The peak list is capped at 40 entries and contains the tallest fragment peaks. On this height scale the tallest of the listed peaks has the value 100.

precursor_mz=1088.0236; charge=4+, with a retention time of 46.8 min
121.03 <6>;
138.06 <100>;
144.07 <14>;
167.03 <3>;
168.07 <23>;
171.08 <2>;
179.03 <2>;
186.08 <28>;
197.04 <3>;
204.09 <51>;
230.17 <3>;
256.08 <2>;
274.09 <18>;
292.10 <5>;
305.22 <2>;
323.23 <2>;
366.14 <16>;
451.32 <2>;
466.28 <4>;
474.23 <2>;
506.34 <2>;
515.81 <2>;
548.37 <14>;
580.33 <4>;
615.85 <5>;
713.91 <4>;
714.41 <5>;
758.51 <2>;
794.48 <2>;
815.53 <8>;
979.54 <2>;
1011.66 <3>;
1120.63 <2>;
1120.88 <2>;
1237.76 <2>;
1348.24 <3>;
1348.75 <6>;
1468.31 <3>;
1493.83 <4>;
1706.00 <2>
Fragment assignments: -
Top hit: no peptide assigned
Measured neutral mass: 4348.065 Da

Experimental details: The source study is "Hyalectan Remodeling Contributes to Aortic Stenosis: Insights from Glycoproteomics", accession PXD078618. This one is from Homo sapiens. The sample: material: aortic valve leaflet; extract: guanidine HCl extract, glycopeptide enriched (HILIC-Z); multiplexed groups: control valve, noncalcified and calcified regions of diseased valve, pooled reference. Digestion was done with trypsin. Run on Orbitrap Ascend, fragmented with HCD.